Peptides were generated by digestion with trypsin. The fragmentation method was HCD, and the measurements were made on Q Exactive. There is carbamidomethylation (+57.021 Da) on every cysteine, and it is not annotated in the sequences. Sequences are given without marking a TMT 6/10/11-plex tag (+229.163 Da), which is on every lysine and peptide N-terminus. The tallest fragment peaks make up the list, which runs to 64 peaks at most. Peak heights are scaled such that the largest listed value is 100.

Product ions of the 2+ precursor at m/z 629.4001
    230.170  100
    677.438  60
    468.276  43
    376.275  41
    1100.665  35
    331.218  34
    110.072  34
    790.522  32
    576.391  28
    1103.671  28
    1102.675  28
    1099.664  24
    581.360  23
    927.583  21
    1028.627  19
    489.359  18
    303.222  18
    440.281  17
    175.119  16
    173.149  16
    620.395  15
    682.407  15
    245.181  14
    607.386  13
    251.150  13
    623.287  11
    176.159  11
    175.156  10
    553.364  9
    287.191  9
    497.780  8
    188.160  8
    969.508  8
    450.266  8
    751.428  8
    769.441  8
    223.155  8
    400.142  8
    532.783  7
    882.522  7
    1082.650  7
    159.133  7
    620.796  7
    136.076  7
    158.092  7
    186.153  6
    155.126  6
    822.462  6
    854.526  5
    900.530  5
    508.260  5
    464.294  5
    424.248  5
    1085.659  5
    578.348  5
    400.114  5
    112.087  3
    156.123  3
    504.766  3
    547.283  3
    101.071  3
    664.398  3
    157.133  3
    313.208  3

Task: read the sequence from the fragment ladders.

Precursor m/z 629.4001, charge 2+, neutral mass 1256.786 Da.

From a start of water plus a proton (19.018), the y ions read from the C-terminal end:
y1 376.275: +357.257 = K(+229.16)
y2 489.359: +113.084 = L/I
y3 576.391: +87.032 = S
y4 677.438: +101.047 = T
y5 790.522: +113.084 = L/I
y6 927.583: +137.061 = H
Gap between the last y ion and the whole peptide (MH+): 330.21 = T with the terminal +229.16

b-ion series, N-terminus onward, starting at 1.007 (a proton):
b1 331.218: +330.211 = T with the terminal +229.16
b2 468.276: +137.058 = H
b3 581.360: +113.084 = L/I
b4 682.407: +101.047 = T
b5 769.441: +87.034 = S
b6 882.522: +113.081 = L/I
End of the b ladder to MH+ - H2O: 357.26 = K(+229.16)

Result: THLTSLK, 1256.786 Da (calculated). Caveat: nothing in these steps tells L from I.

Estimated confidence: 0.99
Fragment matches:
376.275 y1
489.359 y2
576.391 y3
677.438 y4
790.522 y5
927.583 y6
464.294 y6²⁺
331.218 b1
468.276 b2
581.360 b3
682.407 b4
769.441 b5
882.522 b6
450.266 b2-H2O
664.398 b4-H2O
751.428 b5-H2O
303.222 a1
440.281 a2
553.364 a3
854.526 a6
620.395 precursor-H2O²⁺
223.155 internal HL-CO
251.150 internal HL
110.072 H immonium
230.170 tag ion